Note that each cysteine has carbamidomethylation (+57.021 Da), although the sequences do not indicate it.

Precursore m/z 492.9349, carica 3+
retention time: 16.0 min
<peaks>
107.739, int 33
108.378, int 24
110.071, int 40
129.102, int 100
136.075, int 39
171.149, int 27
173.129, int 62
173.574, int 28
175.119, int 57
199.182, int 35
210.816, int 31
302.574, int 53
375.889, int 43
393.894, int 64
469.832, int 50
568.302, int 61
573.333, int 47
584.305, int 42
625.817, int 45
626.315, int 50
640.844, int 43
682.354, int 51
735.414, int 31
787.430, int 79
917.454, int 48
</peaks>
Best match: LLDEPERHQIAR
Estimated probability: 0.90
Alternatives: none in contention
Molecular formula: C63H105N21O20; Monoisotopic mass: 1475.7845 Da; Precursor error: -1.1 ppm; Share of listed intensity explained: 29%; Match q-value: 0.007; Source protein: Transcription elongation factor Spt6 (ASPBRDRAFT_168088, A0A1L9V3E8); Position in protein: 270-281; Neutral mass: 1475.783 Da
Explained peaks: 568.302 -> b5, 175.119 -> y1, 682.354 -> y11(2+), 626.315 -> y10(2+) 13C, 625.817 -> y10(2+), 110.071 -> imm(H), 199.182 -> a2

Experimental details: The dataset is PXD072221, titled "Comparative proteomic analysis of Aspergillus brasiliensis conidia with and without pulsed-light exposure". Biological source: Aspergillus brasiliensis CBS 101740. Conditions of this sample: strain: CBS 101740; material: conidia; treatment: untreated control; dose: 0 J/cm2. Cleavage enzyme: trypsin. Instrument used: Q Exactive HF.